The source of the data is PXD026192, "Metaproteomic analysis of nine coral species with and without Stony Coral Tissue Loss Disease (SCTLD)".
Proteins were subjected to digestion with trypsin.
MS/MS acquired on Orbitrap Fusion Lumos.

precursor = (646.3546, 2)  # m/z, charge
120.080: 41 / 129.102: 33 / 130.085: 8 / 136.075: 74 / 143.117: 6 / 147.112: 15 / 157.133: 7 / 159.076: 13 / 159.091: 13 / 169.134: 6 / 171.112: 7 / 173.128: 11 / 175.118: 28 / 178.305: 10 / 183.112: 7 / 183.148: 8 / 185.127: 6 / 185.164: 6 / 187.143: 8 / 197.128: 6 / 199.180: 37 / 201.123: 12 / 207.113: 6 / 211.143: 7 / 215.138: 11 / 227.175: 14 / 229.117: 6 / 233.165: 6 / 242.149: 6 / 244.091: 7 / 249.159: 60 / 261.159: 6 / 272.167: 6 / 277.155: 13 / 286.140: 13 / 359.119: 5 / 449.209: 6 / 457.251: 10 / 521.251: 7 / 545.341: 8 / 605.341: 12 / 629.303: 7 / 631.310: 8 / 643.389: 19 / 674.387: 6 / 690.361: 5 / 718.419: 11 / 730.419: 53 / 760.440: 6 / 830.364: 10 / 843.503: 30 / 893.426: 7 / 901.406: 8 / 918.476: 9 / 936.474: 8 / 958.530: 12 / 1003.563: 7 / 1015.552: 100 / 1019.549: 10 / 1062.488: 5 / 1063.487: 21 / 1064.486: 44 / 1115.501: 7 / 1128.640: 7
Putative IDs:
  YLGDLSGGQILR | almost certain
Calculated monoisotopic mass: 1290.6932 Da | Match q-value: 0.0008 | Order not fixed by the main ion series: G7-L11
Ion assignments: immonium Y 136.075; internal-LG-CO 143.117; internal-LG 171.112; internal-LS-CO 173.128; y1 175.118; internal-LS-H2O 183.112; internal-IL-CO 199.180; internal-LS 201.123; internal-IL 227.175; internal-DL 229.117; internal-QI 242.149; a2 249.159; b2 277.155; internal-LGD 286.140; b6-H2O 631.310; y6 643.389; y7 730.419; y8 843.503; y9 958.530; y10 1015.552; y11 1128.640